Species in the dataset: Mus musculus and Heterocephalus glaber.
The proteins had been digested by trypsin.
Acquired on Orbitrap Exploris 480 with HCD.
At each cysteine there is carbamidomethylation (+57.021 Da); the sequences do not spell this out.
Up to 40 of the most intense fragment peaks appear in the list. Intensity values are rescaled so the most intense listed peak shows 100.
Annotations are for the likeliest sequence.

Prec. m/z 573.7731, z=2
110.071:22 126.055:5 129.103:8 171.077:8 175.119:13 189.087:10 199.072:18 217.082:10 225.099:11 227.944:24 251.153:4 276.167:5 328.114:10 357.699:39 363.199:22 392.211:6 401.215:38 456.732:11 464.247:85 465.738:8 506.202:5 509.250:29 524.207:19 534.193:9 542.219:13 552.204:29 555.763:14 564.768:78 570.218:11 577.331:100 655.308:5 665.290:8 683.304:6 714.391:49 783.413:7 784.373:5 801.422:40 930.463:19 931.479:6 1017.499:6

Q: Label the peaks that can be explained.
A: 175.119 y1 +R | 276.167 y2 +T | 363.199 y3 +S | 464.247 y4 +T | 577.331 y5 +L | 714.391 y6 +H | 357.699 y6^2+ | 801.422 y7 +S | 401.215 y7^2+ | 930.463 y8 +E | 465.738 y8^2+ | 1017.499 y9 +S | 509.250 y9^2+ | 217.082 b2 +ES | 570.218 b5 +ESH | 683.304 b6 +L | 783.413 y7-H2O | 392.211 y7-H2O^2+ | 456.732 y8-H2O^2+ | 199.072 b2-H2O | 328.114 b3-H2O | 552.204 b5-H2O | 665.290 b6-H2O | 189.087 a2 | 542.219 a5 | 655.308 a6 | 564.768 parent-H2O^2+ | 225.099 int(SH) | 110.071 imm(H)

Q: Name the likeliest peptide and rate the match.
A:
1. ESESHLTSTR, 0.99

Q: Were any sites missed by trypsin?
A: No missed cleavages.

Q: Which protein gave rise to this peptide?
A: Enoyl-CoA hydratase domain-containing protein 3, mitochondrial (Echdc3, A0AAX6PLG8, Heterocephalus glaber), residues 42 to 51 (other genes whose proteins hold it: 1).